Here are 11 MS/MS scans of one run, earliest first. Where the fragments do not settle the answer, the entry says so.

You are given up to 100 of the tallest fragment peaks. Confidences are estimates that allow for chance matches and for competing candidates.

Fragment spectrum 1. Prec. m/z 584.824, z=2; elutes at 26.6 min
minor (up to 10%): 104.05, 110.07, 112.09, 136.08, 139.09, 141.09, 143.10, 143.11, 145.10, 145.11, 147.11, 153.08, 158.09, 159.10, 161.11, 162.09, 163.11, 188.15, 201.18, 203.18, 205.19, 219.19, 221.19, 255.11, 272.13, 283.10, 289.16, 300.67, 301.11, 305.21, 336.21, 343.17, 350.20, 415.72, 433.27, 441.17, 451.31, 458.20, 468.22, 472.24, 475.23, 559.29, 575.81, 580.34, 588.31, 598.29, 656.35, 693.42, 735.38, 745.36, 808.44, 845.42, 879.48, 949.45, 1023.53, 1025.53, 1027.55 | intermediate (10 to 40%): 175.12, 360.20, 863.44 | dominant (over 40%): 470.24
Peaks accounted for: 175.12 -> y1 +R | 289.16 -> y2 +N | 360.20 -> y3 +A | 475.23 -> y4 +D | 588.31 -> y5 +L | 735.38 -> y6 +F | 433.27 -> b1 +[iTRAQ8plex]-Q | 580.34 -> b2 +F | 693.42 -> b3 +L | 808.44 -> b4 +D | 879.48 -> b5 +A | 158.09 -> y1-NH3 | 272.13 -> y2-NH3 | 343.17 -> y3-NH3 | 458.20 -> y4-NH3 | 575.81 -> parent-NH3^2 | 301.11 -> int DAN | 112.09 -> immonium R-NH3
Assignment: [iTRAQ8plex]-QFLDANR via the M+1 peak
Reliability: 0.99

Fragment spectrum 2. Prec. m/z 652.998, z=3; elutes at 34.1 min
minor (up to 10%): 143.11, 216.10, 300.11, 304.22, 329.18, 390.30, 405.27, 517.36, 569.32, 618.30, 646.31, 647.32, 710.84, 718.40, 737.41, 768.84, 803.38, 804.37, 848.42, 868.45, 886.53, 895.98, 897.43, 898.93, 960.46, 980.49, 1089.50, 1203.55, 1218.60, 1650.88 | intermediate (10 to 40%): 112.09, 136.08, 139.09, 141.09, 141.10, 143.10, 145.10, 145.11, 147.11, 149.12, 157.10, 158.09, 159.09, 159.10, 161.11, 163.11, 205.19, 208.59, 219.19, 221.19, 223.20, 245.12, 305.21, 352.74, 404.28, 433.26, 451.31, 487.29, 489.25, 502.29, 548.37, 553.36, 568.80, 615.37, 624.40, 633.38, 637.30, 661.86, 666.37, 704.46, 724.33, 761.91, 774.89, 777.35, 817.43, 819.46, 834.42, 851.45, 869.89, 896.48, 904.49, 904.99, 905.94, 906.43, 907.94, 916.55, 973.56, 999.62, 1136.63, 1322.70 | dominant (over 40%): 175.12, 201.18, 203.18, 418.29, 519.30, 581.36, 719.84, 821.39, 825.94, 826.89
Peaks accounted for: 175.12 -> y1 +R | 637.30 -> y7 | 724.33 -> y8 +S | 821.39 -> y9 +P | 489.25 -> y10^2 +R | 646.31 -> y13^2 +ANE | 719.84 -> y14^2 +F | 777.35 -> y15^2 +N[Deamidated] | 404.28 -> b1 +[iTRAQ8plex]-V | 519.30 -> b2 +N[Deamidated] | 666.37 -> b3 +F | 737.41 -> b4 +A | 851.45 -> b5 +N | 980.49 -> b6 +E | 568.80 -> b7^2 +R | 774.89 -> b13^2 | 848.42 -> b14^2 +F | 158.09 -> y1-NH3 | 245.12 -> y2-NH3 | 803.38 -> y9-H2O | 804.37 -> y9-NH3 | 960.46 -> y10-NH3 | 1089.50 -> y11-NH3 | 1203.55 -> y12-NH3 | 710.84 -> y14-H2O^2 | 768.84 -> y15-NH3^2 | 834.42 -> b5-NH3 | 647.32 -> parent-NH3^3 | 112.09 -> immonium R-NH3 | 305.21 -> cleaved tag
Assignment: [iTRAQ8plex]-VN[Deamidated]FANERPSGGGGFSR
Reliability: 0.99

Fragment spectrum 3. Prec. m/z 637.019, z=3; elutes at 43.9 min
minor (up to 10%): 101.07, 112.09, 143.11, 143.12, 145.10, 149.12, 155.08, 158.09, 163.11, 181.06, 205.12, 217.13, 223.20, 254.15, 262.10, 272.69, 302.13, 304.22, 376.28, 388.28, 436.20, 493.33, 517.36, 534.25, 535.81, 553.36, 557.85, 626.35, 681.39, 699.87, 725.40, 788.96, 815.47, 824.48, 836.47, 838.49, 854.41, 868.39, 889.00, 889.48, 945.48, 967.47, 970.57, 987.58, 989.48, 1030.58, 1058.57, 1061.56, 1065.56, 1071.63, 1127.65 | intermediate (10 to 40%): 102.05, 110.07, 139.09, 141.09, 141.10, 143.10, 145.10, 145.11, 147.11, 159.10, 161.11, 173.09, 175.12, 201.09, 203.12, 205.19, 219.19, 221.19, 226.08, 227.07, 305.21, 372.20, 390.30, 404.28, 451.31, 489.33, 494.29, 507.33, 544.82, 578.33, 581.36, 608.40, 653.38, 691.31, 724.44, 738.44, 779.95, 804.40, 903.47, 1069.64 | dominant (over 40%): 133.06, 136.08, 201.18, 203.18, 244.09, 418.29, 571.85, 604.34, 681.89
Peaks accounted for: 133.06 -> y1 +N | 262.10 -> y2 +E | 418.29 -> b1 +[iTRAQ8plex]-I | 581.36 -> b2 +Y | 507.33 -> b3^2 +K[iTRAQ8plex] | 571.85 -> b4^2 +E | 653.38 -> b5^2 +Y | 681.89 -> b6^2 +G | 738.44 -> b7^2 +I | 788.96 -> b8^2 +T | 824.48 -> b9^2 +A | 889.00 -> b10^2 +E | 244.09 -> y2-H2O | 779.95 -> b8-H2O^2 | 815.47 -> b9-H2O^2 | 390.30 -> a1 | 553.36 -> a2 | 302.13 -> int TAE | 725.40 -> int YK[iTRAQ8plex]E | 102.05 -> immonium E | 136.08 -> immonium Y
Assignment: [iTRAQ8plex]-IYK[iTRAQ8plex]EYGITAEN
Reliability: 0.99

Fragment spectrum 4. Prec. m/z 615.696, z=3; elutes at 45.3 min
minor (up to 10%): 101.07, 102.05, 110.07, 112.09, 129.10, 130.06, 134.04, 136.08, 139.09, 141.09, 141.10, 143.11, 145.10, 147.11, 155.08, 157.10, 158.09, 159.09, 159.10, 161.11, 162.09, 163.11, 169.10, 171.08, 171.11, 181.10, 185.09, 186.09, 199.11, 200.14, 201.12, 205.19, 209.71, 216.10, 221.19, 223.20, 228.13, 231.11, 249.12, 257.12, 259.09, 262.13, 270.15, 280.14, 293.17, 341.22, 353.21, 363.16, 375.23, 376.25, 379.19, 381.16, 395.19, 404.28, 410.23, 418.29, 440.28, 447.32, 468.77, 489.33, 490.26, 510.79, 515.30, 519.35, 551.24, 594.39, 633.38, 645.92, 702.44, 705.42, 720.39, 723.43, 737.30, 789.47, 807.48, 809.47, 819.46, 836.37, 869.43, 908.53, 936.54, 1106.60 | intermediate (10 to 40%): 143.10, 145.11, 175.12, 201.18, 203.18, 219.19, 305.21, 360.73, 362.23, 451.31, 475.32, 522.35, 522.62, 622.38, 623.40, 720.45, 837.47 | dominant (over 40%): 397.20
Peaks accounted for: 451.31 -> y1 +K[iTRAQ8plex] | 522.35 -> y2 +A | 623.40 -> y3 +T | 720.45 -> y4 +P | 360.73 -> y4^2 | 807.48 -> y5 +S | 908.53 -> y6 +T | 362.23 -> b1 +[iTRAQ8plex]-G | 475.32 -> b2 +I | 622.38 -> b3 +F | 723.43 -> b4 +T | 837.47 -> b5 +N | 936.54 -> b6 +V | 702.44 -> y4-H2O | 789.47 -> y5-H2O | 705.42 -> b4-H2O | 819.46 -> b5-H2O | 1106.60 -> b8-H2O | 447.32 -> a2 | 594.39 -> a3 | 809.47 -> a5 | 270.15 -> int PTA | 363.16 -> int FTN | 305.21 -> cleaved tag
Assignment: [iTRAQ8plex]-GIFTNVTSPTAK[iTRAQ8plex] via the M+1 peak
Reliability: 0.99

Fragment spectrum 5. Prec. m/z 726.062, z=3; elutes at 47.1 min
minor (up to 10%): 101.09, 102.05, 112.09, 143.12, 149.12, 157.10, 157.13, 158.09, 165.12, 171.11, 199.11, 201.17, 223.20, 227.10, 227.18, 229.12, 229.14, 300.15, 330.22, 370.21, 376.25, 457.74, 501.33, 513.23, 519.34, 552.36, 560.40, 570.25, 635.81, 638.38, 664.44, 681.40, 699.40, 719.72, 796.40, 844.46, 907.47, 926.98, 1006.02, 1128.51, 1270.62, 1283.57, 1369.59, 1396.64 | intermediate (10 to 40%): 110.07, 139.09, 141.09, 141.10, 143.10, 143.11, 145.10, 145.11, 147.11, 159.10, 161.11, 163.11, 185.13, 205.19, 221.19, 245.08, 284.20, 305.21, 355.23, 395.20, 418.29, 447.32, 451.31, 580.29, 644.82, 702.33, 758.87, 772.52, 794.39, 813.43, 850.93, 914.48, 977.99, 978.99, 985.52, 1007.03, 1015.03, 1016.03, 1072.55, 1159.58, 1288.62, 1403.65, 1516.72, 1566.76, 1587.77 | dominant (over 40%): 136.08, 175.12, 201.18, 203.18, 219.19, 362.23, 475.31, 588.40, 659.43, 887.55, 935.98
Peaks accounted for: 175.12 -> y1 +R | 664.44 -> y3 +GK[iTRAQ8plex] | 813.43 -> y4 +C[Methylthio] | 914.48 -> y5 +T | 457.74 -> y5^2 | 985.52 -> y6 +A | 1072.55 -> y7 +S | 1159.58 -> y8 +S | 580.29 -> y8^2 | 1288.62 -> y9 +E | 644.82 -> y9^2 | 1403.65 -> y10 +D | 702.33 -> y10^2 | 1516.72 -> y11 +I | 758.87 -> y11^2 | 1587.77 -> y12 +A | 794.39 -> y12^2 | 850.93 -> y13^2 +L | 907.47 -> y14^2 +I | 362.23 -> b1 +[iTRAQ8plex]-G | 475.31 -> b2 +I | 588.40 -> b3 +L | 659.43 -> b4 +A | 772.52 -> b5 +I | 887.55 -> b6 +D | 158.09 -> y1-NH3 | 796.40 -> y4-NH3 | 1270.62 -> y9-H2O | 635.81 -> y9-H2O^2 | 447.32 -> a2 | 560.40 -> a3 | 719.72 -> parent-H2O^3 | 157.13 -> int LA-CO | 185.13 -> int LA | 227.18 -> int IL | 229.12 -> int ID | 245.08 -> int DE | 300.15 -> int AID | 102.05 -> immonium E | 112.09 -> immonium R-NH3 | 305.21 -> cleaved tag
Assignment: [iTRAQ8plex]-GILAIDESSATC[Methylthio]GK[iTRAQ8plex]R via the M+1 peak
Reliability: 0.99

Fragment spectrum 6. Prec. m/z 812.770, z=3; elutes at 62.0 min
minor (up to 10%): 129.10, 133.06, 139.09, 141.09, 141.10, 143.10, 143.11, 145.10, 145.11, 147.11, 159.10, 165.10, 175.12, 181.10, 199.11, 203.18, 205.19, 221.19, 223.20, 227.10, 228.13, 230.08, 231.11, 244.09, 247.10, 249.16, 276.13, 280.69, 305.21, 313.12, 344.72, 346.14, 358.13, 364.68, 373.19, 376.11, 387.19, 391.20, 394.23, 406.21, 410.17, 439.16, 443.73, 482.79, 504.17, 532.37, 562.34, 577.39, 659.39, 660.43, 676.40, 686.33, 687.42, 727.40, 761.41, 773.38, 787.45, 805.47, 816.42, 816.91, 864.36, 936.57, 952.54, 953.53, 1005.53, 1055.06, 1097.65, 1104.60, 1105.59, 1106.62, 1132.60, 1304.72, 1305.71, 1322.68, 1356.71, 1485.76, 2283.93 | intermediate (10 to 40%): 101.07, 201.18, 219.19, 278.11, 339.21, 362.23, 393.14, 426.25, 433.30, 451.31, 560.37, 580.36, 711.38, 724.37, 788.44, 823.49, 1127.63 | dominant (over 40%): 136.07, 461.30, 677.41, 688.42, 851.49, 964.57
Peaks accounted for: 451.31 -> y1 +K[iTRAQ8plex] | 580.36 -> y2 +E | 677.41 -> y3 +P | 339.21 -> y3^2 | 805.47 -> y4 +Q | 952.54 -> y5 +F | 362.23 -> b1 +[iTRAQ8plex]-G | 461.30 -> b2 +V | 560.37 -> b3 +V | 688.42 -> b4 +Q | 851.49 -> b5 +Y | 964.57 -> b6 +I | 1127.63 -> b7 +Y | 1356.71 -> b9 +NN[Deamidated] | 562.34 -> y2-H2O | 659.39 -> y3-H2O | 787.45 -> y4-H2O | 788.44 -> y4-NH3 | 394.23 -> y4-H2O^2 | 433.30 -> a2 | 532.37 -> a3 | 660.43 -> a4 | 823.49 -> a5 | 936.57 -> a6 | 199.11 -> int PE-CO | 227.10 -> int PE | 228.13 -> int VQ | 230.08 -> int NN[Deamidated] | 244.09 -> int N[Deamidated]Q | 276.13 -> int QF | 278.11 -> int YN | 358.13 -> int NN[Deamidated]Q | 391.20 -> int VQY | 393.14 -> int YNN[Deamidated] | 101.07 -> immonium Q | 136.07 -> immonium Y | 305.21 -> cleaved tag
Assignment: [iTRAQ8plex]-GVVQYIYNN[Deamidated]QFQPEK[iTRAQ8plex]
Reliability: 0.60
Runners-up: [iTRAQ8plex]-GVVQYIYN[Deamidated]NQFQPEK[iTRAQ8plex] (confidence 0.30)

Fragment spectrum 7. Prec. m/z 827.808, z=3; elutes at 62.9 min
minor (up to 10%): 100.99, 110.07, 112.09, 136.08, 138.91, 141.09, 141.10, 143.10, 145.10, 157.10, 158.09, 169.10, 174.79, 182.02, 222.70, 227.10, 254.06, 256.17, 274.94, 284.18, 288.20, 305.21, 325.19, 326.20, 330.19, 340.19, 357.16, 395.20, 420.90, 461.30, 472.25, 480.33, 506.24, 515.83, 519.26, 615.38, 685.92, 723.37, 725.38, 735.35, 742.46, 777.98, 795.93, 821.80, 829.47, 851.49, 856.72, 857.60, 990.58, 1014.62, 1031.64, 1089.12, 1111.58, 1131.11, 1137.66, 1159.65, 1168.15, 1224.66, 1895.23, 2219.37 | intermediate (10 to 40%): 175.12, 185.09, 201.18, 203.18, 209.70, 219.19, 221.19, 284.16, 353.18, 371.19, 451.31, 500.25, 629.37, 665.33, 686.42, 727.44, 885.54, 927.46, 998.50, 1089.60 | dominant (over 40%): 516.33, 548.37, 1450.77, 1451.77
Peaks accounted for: 175.12 -> y1 +R | 395.20 -> y3 +YG | 723.37 -> y6 +TVQ | 927.46 -> y8 +GF | 998.50 -> y9 +A | 1111.58 -> y10 +I | 1224.66 -> y11 +L | 1450.77 -> y13 +PE | 1031.64 -> b6 | 516.33 -> b6^2 | 629.37 -> b8^2 +PE | 685.92 -> b9^2 +L | 742.46 -> b10^2 +I | 777.98 -> b11^2 +A | 158.09 -> y1-NH3 | 506.24 -> y4-NH3 | 353.18 -> y6-H2O^2 | 1014.62 -> b6-NH3 | 821.80 -> parent-H2O^3 | 340.19 -> int PEL | 112.09 -> immonium R-NH3 | 136.08 -> immonium Y | 686.42 -> b9^2 13C | 1451.77 -> y13 13C
Assignment: IK[iTRAQ8plex]TRLDPELIAGFTVQYGR
Reliability: 0.90

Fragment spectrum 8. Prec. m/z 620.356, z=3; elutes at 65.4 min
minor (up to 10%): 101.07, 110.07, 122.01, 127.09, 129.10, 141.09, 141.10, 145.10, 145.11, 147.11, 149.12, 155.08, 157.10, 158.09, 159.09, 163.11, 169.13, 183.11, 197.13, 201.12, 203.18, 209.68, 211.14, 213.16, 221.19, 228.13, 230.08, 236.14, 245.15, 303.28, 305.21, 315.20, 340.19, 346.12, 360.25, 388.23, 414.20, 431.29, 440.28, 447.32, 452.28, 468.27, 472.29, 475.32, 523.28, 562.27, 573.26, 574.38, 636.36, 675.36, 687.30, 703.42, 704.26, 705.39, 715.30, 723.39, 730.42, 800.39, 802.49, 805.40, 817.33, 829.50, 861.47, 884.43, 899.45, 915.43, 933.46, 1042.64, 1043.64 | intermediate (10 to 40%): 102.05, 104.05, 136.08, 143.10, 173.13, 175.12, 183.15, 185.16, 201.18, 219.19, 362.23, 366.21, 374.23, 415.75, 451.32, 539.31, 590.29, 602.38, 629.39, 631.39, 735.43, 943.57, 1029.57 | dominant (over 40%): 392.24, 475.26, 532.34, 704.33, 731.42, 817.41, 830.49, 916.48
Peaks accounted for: 175.12 -> y1 +R | 388.23 -> y4 +GGV | 475.26 -> y5 +S | 590.29 -> y6 +D | 704.33 -> y7 +N | 817.41 -> y8 +I | 916.48 -> y9 +V | 1029.57 -> y10 +I | 392.24 -> b1 +[iTRAQ8plex]-S | 602.38 -> b3 +PL | 731.42 -> b4 +E | 830.49 -> b5 +V | 943.57 -> b6 +I | 1042.64 -> b7 +V | 158.09 -> y1-NH3 | 573.26 -> y6-NH3 | 687.30 -> y7-NH3 | 800.39 -> y8-NH3 | 899.45 -> y9-NH3 | 574.38 -> a3 | 703.42 -> a4 | 802.49 -> a5 | 129.10 -> int GV-CO | 157.10 -> int GV | 183.15 -> int PL-CO | 185.16 -> int VI-CO | 211.14 -> int PL | 213.16 -> int VI | 228.13 -> int IN | 230.08 -> int ND | 340.19 -> int PLE | 102.05 -> immonium E | 305.21 -> cleaved tag | 1043.64 -> b7 13C
Assignment: [iTRAQ8plex]-SPLEVIVINDSGGVR
Reliability: 0.99

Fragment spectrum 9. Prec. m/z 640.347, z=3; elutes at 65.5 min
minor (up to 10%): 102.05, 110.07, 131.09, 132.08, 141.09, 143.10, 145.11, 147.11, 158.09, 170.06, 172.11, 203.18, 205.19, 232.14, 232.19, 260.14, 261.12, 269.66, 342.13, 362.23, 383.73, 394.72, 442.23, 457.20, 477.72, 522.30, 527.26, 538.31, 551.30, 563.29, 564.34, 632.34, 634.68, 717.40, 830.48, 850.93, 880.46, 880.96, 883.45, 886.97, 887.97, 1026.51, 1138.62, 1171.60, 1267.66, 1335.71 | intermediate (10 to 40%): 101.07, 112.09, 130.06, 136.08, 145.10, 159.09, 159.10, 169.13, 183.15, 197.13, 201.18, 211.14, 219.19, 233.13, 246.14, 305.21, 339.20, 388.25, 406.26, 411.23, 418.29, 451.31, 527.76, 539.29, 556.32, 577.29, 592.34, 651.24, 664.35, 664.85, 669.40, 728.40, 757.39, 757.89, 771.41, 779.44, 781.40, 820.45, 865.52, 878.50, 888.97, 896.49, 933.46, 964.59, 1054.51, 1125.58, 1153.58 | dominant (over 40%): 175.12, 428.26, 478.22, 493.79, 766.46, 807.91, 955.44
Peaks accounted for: 175.12 -> y1 +R | 232.14 -> y2 +G | 428.26 -> y4 +PV | 556.32 -> y5 +Q | 669.40 -> y6 +L | 766.46 -> y7 +P | 383.73 -> y7^2 | 865.52 -> y8 +V | 964.59 -> y9 +V | 551.30 -> y10^2 +D[Cation:Na] | 664.35 -> y12^2 +PE | 757.39 -> y13^2 +W | 406.26 -> b1 +[iTRAQ8plex]-T | 592.34 -> b2 +W | 955.44 -> b5 +PED[Cation:Na] | 1054.51 -> b6 +V | 1153.58 -> b7 +V | 158.09 -> y1-NH3 | 411.23 -> y4-NH3 | 539.29 -> y5-NH3 | 564.34 -> a2 | 1026.51 -> a6 | 1125.58 -> a7 | 339.20 -> int PLQ | 101.07 -> immonium Q | 102.05 -> immonium E | 112.09 -> immonium R-NH3 | 159.09 -> immonium W | 305.21 -> cleaved tag | 664.85 -> y12^2 13C | 757.89 -> y13^2 13C
Assignment: [iTRAQ8plex]-TWPEDVVPLQPVGR plus a sodium ion in place of a proton (+21.982 Da), site not determined
Reliability: 0.90

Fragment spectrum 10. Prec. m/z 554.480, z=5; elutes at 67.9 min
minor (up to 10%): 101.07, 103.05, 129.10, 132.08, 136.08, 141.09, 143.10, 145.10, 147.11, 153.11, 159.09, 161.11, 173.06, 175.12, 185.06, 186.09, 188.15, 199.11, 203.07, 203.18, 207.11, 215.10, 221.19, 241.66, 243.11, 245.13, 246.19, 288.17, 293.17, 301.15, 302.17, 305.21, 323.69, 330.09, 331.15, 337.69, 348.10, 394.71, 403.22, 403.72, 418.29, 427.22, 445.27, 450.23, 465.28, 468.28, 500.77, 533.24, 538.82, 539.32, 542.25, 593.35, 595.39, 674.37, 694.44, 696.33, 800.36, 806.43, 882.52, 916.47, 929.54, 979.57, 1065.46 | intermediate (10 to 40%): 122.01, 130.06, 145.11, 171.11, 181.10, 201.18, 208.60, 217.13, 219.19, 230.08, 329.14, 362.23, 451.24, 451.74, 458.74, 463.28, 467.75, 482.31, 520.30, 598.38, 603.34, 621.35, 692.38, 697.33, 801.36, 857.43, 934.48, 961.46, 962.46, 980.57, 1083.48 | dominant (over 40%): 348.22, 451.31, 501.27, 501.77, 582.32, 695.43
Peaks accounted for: 451.31 -> y1 +K[iTRAQ8plex] | 598.38 -> y2 +F | 695.43 -> y3 +P | 348.22 -> y3^2 | 929.54 -> y5 +SF | 362.23 -> b1 +[iTRAQ8plex]-G | 463.28 -> b2 +T | 520.30 -> b3 +G | 621.35 -> b4 +T | 692.38 -> b5 +A | 806.43 -> b6 +N | 934.48 -> b7 +Q | 1083.48 -> b8 +C[Methylthio] | 445.27 -> b2-H2O | 603.34 -> b4-H2O | 674.37 -> b5-H2O | 916.47 -> b7-H2O | 1065.46 -> b8-H2O | 593.35 -> a4 | 230.08 -> int DGG | 329.14 -> int DGGV | 330.09 -> int C[Methylthio]PT-H2O | 348.10 -> int C[Methylthio]PT | 427.22 -> int PTID | 101.07 -> immonium Q
Assignment: [iTRAQ8plex]-GTGTANQC[Methylthio]PTIDGGVDSFPFK[iTRAQ8plex] via the M+2 peak
Reliability: 0.99

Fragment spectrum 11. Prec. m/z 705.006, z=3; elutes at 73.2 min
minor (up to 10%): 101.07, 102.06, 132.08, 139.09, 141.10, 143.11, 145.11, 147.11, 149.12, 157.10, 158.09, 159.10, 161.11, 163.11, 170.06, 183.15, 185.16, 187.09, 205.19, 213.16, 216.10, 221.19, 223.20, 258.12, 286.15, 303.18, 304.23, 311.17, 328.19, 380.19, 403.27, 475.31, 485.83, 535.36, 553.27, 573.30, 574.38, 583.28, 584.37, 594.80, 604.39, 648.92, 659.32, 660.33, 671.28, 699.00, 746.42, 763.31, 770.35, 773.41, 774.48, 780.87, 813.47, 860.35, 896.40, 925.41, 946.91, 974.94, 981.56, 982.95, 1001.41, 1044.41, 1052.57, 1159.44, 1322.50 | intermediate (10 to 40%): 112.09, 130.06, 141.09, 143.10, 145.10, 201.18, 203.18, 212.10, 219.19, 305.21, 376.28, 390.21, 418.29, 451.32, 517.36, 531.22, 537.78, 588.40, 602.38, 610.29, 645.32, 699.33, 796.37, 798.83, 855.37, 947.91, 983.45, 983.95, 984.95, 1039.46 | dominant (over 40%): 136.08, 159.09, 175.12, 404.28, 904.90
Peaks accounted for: 175.12 -> y1 +R | 303.18 -> y2 +Q | 390.21 -> y3 +S | 553.27 -> y4 +Y | 610.29 -> y5 +G | 796.37 -> y6 +W | 925.41 -> y7 +E | 1039.46 -> y8 +N | 763.31 -> y11^2 +WYD[Cation:Na] | 798.83 -> y12^2 +A | 855.37 -> y13^2 +I | 404.28 -> b1 +[iTRAQ8plex]-V | 517.36 -> b2 +I | 588.40 -> b3 +A | 774.48 -> b4 +W | 158.09 -> y1-NH3 | 286.15 -> y2-NH3 | 1159.44 -> y9-NH3 | 1322.50 -> y10-NH3 | 376.28 -> a1 | 699.00 -> parent-H2O^3 | 699.33 -> parent-NH3^3 | 216.10 -> int SQ | 258.12 -> int AW | 101.07 -> immonium Q | 102.06 -> immonium E | 112.09 -> immonium R-NH3 | 136.08 -> immonium Y | 159.09 -> immonium W | 305.21 -> cleaved tag
Assignment: [iTRAQ8plex]-VIAWYDNEWGYSQR with a sodium ion in place of a proton (+21.982 Da) (unlocalised)
Reliability: 0.90

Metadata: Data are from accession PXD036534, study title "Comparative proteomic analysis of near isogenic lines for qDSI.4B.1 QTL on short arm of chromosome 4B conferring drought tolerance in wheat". The specimen is from Triticum aestivum. The protease here was trypsin. The instrument in this experiment was Q Exactive HF.